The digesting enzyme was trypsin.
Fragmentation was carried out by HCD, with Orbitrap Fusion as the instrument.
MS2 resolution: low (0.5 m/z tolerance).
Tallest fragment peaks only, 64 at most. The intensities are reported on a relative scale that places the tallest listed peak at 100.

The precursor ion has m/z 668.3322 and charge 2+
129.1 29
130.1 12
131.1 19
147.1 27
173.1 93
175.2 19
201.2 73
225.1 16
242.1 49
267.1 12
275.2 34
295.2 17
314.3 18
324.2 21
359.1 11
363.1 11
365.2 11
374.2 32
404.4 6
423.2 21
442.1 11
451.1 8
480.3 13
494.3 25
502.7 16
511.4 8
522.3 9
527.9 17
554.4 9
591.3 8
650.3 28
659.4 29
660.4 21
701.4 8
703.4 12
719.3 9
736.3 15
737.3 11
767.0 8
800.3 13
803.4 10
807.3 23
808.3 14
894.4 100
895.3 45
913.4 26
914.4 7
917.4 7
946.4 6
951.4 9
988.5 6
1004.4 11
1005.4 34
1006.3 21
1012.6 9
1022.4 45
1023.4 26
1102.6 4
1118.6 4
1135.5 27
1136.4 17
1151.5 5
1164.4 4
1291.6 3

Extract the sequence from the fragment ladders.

The precursor, m/z 668.3322 with charge state 2+, has neutral mass 1334.650 Da.

The y series goes from the C-terminus, and its starting value is water plus a proton (19.018):
y1 147.1: +128.1 = K/Q
y3 365.2: +218.1 = perhaps A + F, or A + M(+15.99), or C + D, or M + S (order unknown)
y4 480.3: +115.1 = D
y6 736.3: +256.0 = maybe K/Q + K/Q
y7 807.3: +71.0 = A
y8 894.4: +87.1 = S
y9 1022.4: +128.0 = K/Q
y10 1135.5: +113.1 = L/I
Going from the last y ion to the whole peptide (MH+): 200.2 = perhaps A + E, or C + P, or L/I + S, or T + V (order unknown)

b fragments, read from the N-terminus, starting with one proton (1.007):
b2 201.2: +200.2 = perhaps A + E, or C + P, or L/I + S, or T + V (order unknown)
b3 314.3: +113.1 = L/I

Partial sequence: [200.2]L(K/Q)SA[256.0]D[218.1](K/Q). L = Leu or Ile.

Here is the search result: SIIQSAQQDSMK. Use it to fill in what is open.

200.2 Da is SI, whose residues add up to 200.116.
256.0 Da is QQ, whose residues add up to 256.117.
218.1 Da is SM, whose residues add up to 218.073.
Total: 1334.650 Da calculated, 1334.650 Da from the precursor.

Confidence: 99%
Peaks accounted for: 129.1 -> y1-H2O, 147.1 -> y1, 173.1 -> a2, 201.2 -> b2, 314.3 -> b3, 365.2 -> y3, 404.4 -> y7++, 480.3 -> y4, 591.3 -> y5-NH3, 659.4 -> p-H2O++, 736.3 -> y6, 807.3 -> y7, 808.3 -> y7 13C, 894.4 -> y8, 895.3 -> y8 13C, 1004.4 -> y9-H2O, 1005.4 -> y9-NH3, 1006.3 -> y9-NH3 13C, 1022.4 -> y9, 1023.4 -> y9 13C, 1118.6 -> y10-NH3, 1135.5 -> y10, 1136.4 -> y10 13C